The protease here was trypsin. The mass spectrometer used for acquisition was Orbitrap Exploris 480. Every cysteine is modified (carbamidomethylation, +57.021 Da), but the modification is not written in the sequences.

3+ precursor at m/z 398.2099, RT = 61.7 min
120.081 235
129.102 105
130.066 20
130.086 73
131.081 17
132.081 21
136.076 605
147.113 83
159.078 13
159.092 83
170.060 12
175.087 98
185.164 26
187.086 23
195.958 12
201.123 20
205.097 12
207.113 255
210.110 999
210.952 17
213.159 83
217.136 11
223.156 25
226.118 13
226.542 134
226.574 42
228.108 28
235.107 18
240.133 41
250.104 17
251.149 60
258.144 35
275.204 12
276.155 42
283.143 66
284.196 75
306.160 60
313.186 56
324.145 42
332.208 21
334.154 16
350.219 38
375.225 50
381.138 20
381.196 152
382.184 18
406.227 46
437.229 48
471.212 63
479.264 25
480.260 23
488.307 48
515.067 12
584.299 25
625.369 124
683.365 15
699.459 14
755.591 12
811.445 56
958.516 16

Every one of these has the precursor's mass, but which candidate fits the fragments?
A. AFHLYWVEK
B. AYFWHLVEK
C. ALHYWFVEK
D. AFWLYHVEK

B, i.e. AYFWHLVEK. Matched b and y ions per candidate: 3 for A, 10 for B, 3 for C and 3 for D.

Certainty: 99%
Fragment ions: 120.081 [imm. F]; 129.102 [y_1-H2O]; 130.066 [y_2-NH3^2]; 130.086 [y_1-NH3]; 136.076 [imm. Y]; 147.113 [y_1]; 159.092 [imm. W]; 185.164 [LV-CO internal]; 207.113 [a_2]; 213.159 [LV internal]; 223.156 [HL-CO internal]; 235.107 [b_2]; 251.149 [HL internal]; 258.144 [y_2-H2O]; 276.155 [y_2]; 306.160 [FW-CO internal]; 313.186 [y_5^2]; 324.145 [WH internal]; 334.154 [FW internal]; 350.219 [HLV internal]; 375.225 [y_3]; 406.227 [y_6^2]; 437.229 [WHL internal]; 471.212 [FWH internal]; 479.264 [HLVE internal]; 488.307 [y_4]; 584.299 [FWHL internal]; 625.369 [y_5]; 811.445 [y_6]; 958.516 [y_7]